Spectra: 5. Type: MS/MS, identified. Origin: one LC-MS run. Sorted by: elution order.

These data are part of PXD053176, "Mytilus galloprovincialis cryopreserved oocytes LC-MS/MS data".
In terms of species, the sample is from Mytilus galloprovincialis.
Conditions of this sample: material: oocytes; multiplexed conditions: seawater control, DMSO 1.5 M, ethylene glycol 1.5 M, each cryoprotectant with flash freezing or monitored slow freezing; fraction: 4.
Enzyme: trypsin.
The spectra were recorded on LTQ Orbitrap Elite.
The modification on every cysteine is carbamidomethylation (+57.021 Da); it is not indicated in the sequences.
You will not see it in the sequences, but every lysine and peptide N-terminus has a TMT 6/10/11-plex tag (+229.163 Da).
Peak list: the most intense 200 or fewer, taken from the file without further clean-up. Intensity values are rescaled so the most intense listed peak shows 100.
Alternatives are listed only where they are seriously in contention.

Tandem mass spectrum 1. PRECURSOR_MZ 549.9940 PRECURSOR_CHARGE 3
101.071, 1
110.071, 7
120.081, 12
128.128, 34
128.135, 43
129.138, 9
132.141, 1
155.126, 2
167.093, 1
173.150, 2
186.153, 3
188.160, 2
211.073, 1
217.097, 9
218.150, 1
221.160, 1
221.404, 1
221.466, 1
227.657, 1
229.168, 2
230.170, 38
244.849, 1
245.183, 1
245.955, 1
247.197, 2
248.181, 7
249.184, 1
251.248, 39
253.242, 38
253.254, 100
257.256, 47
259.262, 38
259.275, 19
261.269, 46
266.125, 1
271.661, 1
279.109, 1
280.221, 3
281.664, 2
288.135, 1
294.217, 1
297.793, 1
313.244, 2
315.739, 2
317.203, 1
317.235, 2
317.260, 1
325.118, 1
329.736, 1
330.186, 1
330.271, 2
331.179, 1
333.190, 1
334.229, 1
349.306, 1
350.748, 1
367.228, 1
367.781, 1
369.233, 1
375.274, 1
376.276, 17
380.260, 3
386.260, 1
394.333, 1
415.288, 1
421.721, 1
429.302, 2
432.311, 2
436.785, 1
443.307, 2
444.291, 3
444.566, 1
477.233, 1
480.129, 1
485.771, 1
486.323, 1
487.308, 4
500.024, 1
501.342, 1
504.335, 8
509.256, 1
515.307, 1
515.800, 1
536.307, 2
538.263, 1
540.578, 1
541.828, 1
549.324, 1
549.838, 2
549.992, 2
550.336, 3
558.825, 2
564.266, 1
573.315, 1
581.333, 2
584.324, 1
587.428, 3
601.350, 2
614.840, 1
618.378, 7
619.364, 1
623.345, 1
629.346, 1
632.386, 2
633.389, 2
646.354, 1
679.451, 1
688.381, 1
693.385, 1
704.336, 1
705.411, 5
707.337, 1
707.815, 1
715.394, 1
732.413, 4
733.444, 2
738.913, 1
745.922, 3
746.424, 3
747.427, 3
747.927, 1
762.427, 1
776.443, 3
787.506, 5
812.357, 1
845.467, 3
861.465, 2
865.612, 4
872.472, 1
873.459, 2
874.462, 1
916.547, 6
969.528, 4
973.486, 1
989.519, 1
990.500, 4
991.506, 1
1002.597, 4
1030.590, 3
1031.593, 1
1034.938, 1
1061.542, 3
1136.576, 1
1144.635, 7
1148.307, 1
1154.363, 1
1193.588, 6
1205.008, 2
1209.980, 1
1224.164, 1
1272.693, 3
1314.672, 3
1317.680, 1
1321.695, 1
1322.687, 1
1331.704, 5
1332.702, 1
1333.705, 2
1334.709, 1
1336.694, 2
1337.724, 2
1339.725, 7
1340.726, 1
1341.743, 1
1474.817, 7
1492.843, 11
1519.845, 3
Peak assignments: 376.276: y1 +K, 504.335: y2 +Q, 618.378: y3 +N, 732.413: y4 +N, 861.465: y5 +E, 990.500: y6 +E, 1061.542: y7 +A, 587.428: b1 +K, 294.217: b1++, 329.736: b2++ +A, 787.506: b3 +E, 916.547: b4 +E, 1030.590: b5 +N, 515.800: b5++, 1144.635: b6 +N, 1272.693: b7 +Q, 486.323: y2-H2O, 487.308: y2-NH3, 601.350: y3-NH3, 715.394: y4-NH3, 973.486: y6-NH3, 1002.597: a5, 549.992: prec+++, 101.071: Q immonium, 230.170: whole tag, 128.128: reporter ion, 128.135: reporter ion, 129.138: reporter ion, 991.506: y6 M+1, 1031.593: b5 M+1
Proposed sequence: KAEENNQK, 90%
Mods: only the fixed ones
Calculated mass: 1646.9560 Da
Mass error: +2.5 ppm
Matched intensity: 28%

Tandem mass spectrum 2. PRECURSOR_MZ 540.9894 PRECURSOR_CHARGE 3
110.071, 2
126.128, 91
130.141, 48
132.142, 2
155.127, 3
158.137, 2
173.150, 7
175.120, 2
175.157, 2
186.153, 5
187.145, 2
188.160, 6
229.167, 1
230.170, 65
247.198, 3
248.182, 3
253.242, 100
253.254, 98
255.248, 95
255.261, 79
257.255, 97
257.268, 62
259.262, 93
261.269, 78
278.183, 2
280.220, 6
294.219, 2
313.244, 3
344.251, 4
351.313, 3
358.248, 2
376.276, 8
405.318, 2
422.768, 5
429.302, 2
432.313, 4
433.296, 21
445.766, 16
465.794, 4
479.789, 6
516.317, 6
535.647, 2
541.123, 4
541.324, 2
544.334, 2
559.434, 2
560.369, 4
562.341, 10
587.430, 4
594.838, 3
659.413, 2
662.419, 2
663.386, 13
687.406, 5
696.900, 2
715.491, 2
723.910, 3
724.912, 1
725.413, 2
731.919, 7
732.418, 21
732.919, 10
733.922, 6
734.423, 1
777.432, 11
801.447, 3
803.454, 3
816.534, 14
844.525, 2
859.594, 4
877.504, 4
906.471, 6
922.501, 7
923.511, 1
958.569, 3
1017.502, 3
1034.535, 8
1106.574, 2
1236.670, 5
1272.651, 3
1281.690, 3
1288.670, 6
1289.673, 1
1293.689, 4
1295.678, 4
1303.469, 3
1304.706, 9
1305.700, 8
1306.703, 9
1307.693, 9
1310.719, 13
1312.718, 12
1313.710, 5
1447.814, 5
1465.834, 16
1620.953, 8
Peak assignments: 376.276: y1 +K, 433.296: y2 +G, 562.341: y3 +E, 663.386: y4 +T, 777.432: y5 +N, 906.471: y6 +E, 715.491: b2 +QK, 358.248: b2++, 844.525: b3 +E, 422.768: b3++, 958.569: b4 +N, 479.789: b4++, 594.838: b6++ +TE, 544.334: y3-H2O, 816.534: a3, 1620.953: prec, 230.170: whole tag, 126.128: reporter ion, 130.141: reporter ion
Proposed sequence: QKENTEGK, 90%
Mods: only the fixed ones
Calculated mass: 1619.9451 Da
Mass error: +0.8 ppm
Matched intensity: 24%

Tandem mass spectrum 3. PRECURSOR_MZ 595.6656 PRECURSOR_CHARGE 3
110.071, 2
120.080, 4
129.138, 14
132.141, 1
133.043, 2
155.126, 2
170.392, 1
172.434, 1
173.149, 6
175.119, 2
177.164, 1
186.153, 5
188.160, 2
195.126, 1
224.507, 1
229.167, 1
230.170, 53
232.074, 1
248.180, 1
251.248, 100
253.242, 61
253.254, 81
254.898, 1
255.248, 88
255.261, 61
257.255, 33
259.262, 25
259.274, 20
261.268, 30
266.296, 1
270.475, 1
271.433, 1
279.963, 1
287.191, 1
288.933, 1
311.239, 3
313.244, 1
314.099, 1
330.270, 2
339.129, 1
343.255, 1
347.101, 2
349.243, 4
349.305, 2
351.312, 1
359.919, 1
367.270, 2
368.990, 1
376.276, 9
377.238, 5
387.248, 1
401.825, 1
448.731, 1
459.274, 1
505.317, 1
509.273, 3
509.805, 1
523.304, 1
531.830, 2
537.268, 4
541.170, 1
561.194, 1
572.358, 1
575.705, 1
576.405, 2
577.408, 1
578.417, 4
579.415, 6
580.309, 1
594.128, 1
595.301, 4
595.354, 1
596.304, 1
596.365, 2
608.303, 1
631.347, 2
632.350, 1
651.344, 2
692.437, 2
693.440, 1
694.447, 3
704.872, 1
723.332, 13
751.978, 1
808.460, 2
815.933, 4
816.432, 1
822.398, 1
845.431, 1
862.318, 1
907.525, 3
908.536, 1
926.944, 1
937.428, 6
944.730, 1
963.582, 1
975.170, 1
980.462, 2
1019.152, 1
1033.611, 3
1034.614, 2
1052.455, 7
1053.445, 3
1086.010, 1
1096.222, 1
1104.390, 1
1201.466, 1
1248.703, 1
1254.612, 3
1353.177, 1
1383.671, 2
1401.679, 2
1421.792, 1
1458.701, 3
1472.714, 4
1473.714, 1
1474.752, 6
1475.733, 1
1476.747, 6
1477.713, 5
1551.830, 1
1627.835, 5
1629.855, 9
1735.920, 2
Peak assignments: 376.276: y1 +K, 367.270: y2++ +K, 963.582: y4 +DD, 531.830: y5++ +V, 1248.703: y7 +AD, 704.872: y8++ +C, 377.238: b1 +F, 537.268: b2 +C, 608.303: b3 +A, 723.332: b4 +D, 822.398: b5 +V, 937.428: b6 +D, 1052.455: b7 +D, 349.243: a1, 509.273: a2, 580.309: a3, 120.080: F immonium, 133.043: C(cam) immonium, 230.170: whole tag, 129.138: reporter ion
Proposed sequence: FCADVDDKK, 90%
Mods: only the fixed ones
Calculated mass: 1783.9747 Da
Mass error: +0.1 ppm
Matched intensity: 17%

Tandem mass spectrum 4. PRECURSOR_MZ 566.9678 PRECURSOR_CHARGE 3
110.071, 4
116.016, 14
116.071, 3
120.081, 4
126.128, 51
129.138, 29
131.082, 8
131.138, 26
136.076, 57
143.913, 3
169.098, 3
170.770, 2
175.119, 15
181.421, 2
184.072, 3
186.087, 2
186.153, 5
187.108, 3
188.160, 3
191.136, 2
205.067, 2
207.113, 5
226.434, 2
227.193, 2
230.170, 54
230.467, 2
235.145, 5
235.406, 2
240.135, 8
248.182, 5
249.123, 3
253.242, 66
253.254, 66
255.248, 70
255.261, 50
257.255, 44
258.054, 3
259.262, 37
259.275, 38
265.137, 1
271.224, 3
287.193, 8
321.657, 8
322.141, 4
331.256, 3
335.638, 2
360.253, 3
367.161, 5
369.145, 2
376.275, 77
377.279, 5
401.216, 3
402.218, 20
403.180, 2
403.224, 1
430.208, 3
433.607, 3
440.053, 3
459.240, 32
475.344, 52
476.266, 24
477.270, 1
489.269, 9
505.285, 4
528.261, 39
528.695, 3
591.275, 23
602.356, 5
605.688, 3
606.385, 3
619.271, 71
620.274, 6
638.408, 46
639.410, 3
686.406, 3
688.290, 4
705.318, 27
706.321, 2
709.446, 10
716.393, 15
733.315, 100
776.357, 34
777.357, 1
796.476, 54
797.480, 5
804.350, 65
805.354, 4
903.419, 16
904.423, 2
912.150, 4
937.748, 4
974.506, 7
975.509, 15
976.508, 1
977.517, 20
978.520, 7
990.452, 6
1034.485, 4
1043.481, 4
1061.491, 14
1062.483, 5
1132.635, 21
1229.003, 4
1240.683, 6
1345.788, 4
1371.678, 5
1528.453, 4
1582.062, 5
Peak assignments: 376.275: y1 +K, 475.344: y2 +V, 638.408: y3 +Y, 709.446: y4 +A, 796.476: y5 +S, 287.193: b1 +G, 402.218: b2 +D, 459.240: b3 +G, 619.271: b4 +C, 733.315: b5 +N, 804.350: b6 +A, 903.419: b7 +V, 990.452: b8 +S, 1061.491: b9 +A, 1043.481: b9-H2O, 591.275: a4, 705.318: a5, 776.357: a6, 169.098: VS-H2O internal, 186.087: NA internal, 187.108: VS internal, 322.141: SAY internal, 136.076: Y immonium, 230.170: whole tag, 126.128: reporter ion, 129.138: reporter ion, 131.138: reporter ion, 377.279: y1 M+1, 403.224: b2 M+1, 620.274: b4 M+1, 639.410: y3 M+1, 706.321: a5 M+1, 777.357: a6 M+1, 797.480: y5 M+1, 805.354: b6 M+1, 904.423: b7 M+1
Proposed sequence: GDGCNAVSAYVK, 99%
Mods: only the fixed ones
Calculated mass: 1697.8813 Da
Mass error: +0.2 ppm
Matched intensity: 55%

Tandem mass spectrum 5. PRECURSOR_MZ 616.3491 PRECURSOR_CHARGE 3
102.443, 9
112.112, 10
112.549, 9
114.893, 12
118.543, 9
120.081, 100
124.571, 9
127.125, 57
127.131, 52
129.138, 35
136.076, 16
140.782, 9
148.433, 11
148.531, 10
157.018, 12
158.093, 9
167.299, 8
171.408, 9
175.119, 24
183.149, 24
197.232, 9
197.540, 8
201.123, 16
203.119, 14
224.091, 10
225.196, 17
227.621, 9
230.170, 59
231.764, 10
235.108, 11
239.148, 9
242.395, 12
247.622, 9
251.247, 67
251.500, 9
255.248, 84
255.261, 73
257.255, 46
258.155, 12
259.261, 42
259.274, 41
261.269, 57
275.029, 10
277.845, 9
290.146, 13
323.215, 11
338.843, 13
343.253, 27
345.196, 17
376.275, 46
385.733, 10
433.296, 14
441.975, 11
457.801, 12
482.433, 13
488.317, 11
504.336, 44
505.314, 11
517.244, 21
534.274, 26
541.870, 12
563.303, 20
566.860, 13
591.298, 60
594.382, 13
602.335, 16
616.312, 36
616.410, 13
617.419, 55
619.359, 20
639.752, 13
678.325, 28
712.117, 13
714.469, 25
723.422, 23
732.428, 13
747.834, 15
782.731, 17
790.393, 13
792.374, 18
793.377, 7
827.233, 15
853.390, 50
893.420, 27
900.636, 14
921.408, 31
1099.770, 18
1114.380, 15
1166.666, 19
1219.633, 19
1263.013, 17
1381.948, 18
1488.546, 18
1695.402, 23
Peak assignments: 376.275: y1 +K, 433.296: y2 +G, 504.336: y3 +A, 714.469: y5 +PI, 345.196: b1 +D, 563.303: b3 +FA, 678.325: b4 +D, 792.374: b5 +N, 921.408: b6 +E, 893.420: a6, 120.081: F immonium, 230.170: whole tag, 127.125: reporter ion, 127.131: reporter ion, 129.138: reporter ion, 793.377: b5 M+1
Proposed sequence: DFADNELVPIAGK, 99%
Mods: only the fixed ones
Calculated mass: 1846.0242 Da
Mass error: +0.7 ppm
Matched intensity: 28%